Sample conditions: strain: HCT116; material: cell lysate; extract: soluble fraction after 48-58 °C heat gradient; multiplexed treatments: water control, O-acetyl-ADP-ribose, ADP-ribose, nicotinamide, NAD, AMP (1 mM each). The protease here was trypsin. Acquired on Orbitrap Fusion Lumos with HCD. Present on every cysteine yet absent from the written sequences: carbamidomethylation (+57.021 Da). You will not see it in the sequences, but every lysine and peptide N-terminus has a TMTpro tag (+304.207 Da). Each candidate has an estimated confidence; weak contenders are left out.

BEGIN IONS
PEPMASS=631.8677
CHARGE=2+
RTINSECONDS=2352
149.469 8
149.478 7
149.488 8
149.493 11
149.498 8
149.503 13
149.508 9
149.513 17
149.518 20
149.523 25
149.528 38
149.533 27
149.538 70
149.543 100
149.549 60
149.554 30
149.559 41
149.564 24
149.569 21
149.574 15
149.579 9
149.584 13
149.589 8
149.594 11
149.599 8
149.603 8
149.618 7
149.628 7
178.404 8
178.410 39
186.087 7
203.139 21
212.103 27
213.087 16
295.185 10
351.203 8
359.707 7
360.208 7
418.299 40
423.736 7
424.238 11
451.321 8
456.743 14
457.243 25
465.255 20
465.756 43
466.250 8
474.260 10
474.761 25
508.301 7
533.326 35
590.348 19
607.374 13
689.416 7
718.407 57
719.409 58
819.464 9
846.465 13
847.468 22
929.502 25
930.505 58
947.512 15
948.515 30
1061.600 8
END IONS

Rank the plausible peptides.
IDGQQTIIA (confidence 99%)

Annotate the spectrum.
  203.139 y2
  418.299 b1
  533.326 b2
  590.348 b3
  718.407 b4
  846.465 b5
  929.502 b6-H2O
  947.512 b6

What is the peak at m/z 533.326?
The m/z 533.326 peak is b2, meaning the first 2 residues (ID), charge 1+.

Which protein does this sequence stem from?
F-actin-capping protein subunit alpha-1 (CAPZA1, P52907), residues 148 to 156 (shared; other genes: 1).

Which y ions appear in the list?
y2.

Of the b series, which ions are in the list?
b1, b2, b3, b4, b5 and b6.